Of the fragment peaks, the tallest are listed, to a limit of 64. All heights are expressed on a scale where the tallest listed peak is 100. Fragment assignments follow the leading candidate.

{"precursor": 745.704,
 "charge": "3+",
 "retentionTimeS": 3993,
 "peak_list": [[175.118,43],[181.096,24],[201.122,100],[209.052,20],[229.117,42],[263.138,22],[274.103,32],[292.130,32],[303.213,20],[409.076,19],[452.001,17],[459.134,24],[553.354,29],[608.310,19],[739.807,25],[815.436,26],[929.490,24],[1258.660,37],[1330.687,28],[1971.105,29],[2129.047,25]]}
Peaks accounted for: 175.118: y1 +R, 303.213: y2 +K, 553.354: y4 +HI, 929.490: y7 +NFD, 229.117: b2 +DL, 201.122: a2, 274.103: internal-TDG, 292.130: internal-YQ
Likeliest peptide: DLYQTDGIAETVNFDHIKR
Confidence: highly likely, 90%
Competing matches: none in contention
Molecular formula: C98H151N27O33 | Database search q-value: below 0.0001 | Protein: S-transferase (yqjG, A0A0K2GH94) | Location: 263-281 | Measured neutral mass: 2234.090 Da | Order taken from the database: D1-L2, Y3-V12, N13-D15, H16-I17

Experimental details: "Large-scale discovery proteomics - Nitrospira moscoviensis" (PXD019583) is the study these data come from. The sample under study is from Nitrospira moscoviensis. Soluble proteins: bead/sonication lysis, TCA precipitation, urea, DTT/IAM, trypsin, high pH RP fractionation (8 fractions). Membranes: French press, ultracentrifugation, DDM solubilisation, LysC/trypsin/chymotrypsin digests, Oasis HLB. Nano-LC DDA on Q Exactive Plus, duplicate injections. The sample: run type: fraction series; strain: M-1; genome: NZ_CP011801.1; material: cells; medium: NOB mineral salts medium with nitrite; setting: membrane bioreactor, steady state; extract: soluble protein fraction, high pH reversed-phase fractionated; fraction: high pH fraction 8. The protease used was trypsin.